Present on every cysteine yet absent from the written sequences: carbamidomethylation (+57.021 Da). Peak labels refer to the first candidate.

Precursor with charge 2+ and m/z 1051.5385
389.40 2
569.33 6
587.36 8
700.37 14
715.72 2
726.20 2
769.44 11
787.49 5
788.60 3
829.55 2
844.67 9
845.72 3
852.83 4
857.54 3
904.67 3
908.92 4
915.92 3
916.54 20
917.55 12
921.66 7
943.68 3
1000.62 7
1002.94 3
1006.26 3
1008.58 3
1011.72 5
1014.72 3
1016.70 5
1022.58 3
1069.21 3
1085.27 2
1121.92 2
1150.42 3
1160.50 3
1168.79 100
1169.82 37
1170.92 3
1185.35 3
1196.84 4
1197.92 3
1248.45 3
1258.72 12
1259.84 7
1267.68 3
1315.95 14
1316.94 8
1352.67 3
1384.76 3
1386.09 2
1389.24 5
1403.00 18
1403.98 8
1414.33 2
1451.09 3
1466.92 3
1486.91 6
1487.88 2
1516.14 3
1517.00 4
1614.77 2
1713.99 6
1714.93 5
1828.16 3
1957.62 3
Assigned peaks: [(389.40, "y3"), (569.33, "b5-H2O"), (587.36, "b5"), (700.37, "b6"), (715.72, "y6"), (769.44, "b7-H2O"), (787.49, "b7"), (788.60, "b7 isotope"), (844.67, "y7"), (845.72, "y7 isotope"), (916.54, "b8-H2O"), (943.68, "y8"), (1000.62, "y9"), (1014.72, "b9-NH3"), (1168.79, "y11"), (1169.82, "y11 isotope"), (1258.72, "b12"), (1259.84, "b12 isotope"), (1315.95, "y12"), (1316.94, "y12 isotope"), (1384.76, "y13-H2O"), (1403.00, "y13"), (1403.98, "y13 isotope"), (1486.91, "b14"), (1487.88, "b14 isotope"), (1516.14, "y14"), (1614.77, "b15")]
Putative peptide: [Formyl]-VQDSEISFPAGVEVQVLEK
Estimated confidence: 0.80
Lower-ranked matches: VQDS[Formyl]EISFPAGVEVQVLEK (confidence 0.05)
Protein match: SH3 and PX domain-containing protein 2A (SH3PXD2A, Q5TCZ1) | Residues: 854-872 | Protein's organism: Homo sapiens | Observed mass: 2101.062 Da

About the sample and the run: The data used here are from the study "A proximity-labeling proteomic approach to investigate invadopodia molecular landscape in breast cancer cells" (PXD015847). Species of origin: Homo sapiens. Conditions of this sample: strain: MDA-MB-231; material: cells; extract: avidin pulldown of biotinylated proteins. The protein sample was treated with trypsin for digestion. What were the spectra measured on? LTQ Orbitrap Velos. Fragments were measured at unit resolution, so match them within 0.5 m/z.